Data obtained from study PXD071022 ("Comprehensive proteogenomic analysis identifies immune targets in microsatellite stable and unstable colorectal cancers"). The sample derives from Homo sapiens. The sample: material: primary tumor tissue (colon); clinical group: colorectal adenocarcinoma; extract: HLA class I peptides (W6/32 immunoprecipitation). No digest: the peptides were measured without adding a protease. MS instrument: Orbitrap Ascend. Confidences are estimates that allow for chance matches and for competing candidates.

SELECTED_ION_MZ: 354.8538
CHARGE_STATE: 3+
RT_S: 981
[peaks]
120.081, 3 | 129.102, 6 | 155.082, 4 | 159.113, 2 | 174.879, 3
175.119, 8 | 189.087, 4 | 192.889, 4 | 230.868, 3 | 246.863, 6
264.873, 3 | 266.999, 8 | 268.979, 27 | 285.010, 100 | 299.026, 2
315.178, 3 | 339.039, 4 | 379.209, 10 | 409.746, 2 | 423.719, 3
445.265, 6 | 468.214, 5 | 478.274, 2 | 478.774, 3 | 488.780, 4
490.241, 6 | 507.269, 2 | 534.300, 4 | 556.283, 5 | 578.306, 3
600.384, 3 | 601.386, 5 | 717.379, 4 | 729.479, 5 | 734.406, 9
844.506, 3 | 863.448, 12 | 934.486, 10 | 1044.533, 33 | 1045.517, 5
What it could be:
* QAERAQGFR (prob. 99%)
PTMs: none; Molecular formula: C44H71N17O14; Calculated monoisotopic mass: 1061.5366 Da; Precursor error: +2.8 ppm; Protein match: Required for excision 1-B domain-containing protein (REX1BD, Q96EN9); Protein positions: 49-57; Stretches of unproven order: G7-F8
Fragment matches:
175.119	y1 +R
379.209	y3 +GF
507.269	y4 +Q
578.306	y5 +A
734.406	y6 +R
863.448	y7 +E
934.486	y8 +A
556.283	b5
490.241	y4-17
717.379	y6-17
423.719	y7-17^2
120.081	imm. F